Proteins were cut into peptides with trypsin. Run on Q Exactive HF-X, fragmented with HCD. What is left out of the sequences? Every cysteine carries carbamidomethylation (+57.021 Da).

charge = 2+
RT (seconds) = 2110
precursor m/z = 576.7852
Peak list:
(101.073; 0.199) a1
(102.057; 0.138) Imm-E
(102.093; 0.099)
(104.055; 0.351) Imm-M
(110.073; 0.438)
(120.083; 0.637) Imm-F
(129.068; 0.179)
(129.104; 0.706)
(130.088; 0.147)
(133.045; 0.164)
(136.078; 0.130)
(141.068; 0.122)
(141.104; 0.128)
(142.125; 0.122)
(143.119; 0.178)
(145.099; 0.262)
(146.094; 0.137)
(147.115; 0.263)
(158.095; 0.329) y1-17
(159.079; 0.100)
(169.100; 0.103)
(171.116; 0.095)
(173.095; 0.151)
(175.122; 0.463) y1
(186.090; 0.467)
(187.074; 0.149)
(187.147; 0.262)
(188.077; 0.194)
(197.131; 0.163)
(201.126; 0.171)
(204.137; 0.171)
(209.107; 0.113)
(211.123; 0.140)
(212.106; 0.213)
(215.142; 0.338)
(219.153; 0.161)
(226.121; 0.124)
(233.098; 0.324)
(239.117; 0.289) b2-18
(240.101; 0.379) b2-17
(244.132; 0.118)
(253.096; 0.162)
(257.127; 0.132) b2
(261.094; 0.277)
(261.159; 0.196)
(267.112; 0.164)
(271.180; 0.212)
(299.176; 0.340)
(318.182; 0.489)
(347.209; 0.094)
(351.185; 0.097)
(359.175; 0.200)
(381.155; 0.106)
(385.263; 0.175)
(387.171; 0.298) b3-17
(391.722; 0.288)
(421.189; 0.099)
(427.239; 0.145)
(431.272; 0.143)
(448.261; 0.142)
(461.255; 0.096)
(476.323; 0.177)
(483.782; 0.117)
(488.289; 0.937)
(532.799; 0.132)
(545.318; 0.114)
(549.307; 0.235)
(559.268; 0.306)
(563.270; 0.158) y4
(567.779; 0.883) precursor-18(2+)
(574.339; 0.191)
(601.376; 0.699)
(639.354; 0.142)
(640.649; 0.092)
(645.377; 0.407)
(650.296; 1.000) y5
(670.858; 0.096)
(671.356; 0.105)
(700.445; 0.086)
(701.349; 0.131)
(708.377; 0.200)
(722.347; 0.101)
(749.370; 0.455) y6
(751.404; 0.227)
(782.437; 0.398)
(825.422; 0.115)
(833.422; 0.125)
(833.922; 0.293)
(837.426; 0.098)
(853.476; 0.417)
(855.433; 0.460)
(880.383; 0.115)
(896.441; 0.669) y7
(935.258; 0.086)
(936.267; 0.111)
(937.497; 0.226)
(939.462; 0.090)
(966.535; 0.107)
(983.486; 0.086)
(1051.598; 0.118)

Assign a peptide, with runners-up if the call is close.
- QQFVSMQER, 99%
Looks chimeric with: GAGISETYTVR (2+), giving 129.068: b2 | 186.090: b3 | 299.176: b4 | 639.354: y5 | 855.433: y7